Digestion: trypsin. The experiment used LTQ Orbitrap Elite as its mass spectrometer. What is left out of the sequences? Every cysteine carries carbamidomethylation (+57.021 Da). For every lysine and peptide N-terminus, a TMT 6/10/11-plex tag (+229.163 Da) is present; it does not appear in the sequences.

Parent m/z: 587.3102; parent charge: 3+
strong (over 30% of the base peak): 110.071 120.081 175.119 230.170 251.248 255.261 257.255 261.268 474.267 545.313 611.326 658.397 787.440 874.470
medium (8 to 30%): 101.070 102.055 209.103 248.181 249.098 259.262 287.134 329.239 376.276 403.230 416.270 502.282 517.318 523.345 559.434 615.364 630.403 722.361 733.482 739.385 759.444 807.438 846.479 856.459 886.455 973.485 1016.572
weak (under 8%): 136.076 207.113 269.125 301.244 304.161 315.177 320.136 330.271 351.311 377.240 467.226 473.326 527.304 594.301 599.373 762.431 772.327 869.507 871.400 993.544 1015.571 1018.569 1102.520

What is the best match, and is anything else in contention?
  VSELESFQHAVER (0.99)

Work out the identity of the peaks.
175.119: y1, 304.161: y2, 403.230: y3, 474.267: y4, 611.326: y5, 739.385: y6, 886.455: y7, 973.485: y8, 1102.520: y9, 329.239: b1, 416.270: b2, 545.313: b3, 658.397: b4, 787.440: b5, 874.470: b6, 287.134: y2-NH3, 594.301: y5-NH3, 722.361: y6-NH3, 527.304: b3-H2O, 856.459: b6-H2O, 301.244: a1, 517.318: a3, 630.403: a4, 759.444: a5, 846.479: a6, 209.103: internal HA, 101.070: immonium Q, 102.055: immonium E, 110.071: immonium H, 120.081: immonium F, 230.170: cleaved tag

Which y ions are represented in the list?
y1, y2, y3, y4, y5, y6, y7, y8 and y9.

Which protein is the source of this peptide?
Uncharacterized protein (MGAL_10B076897, A0A8B6DI09), residues 452 to 464.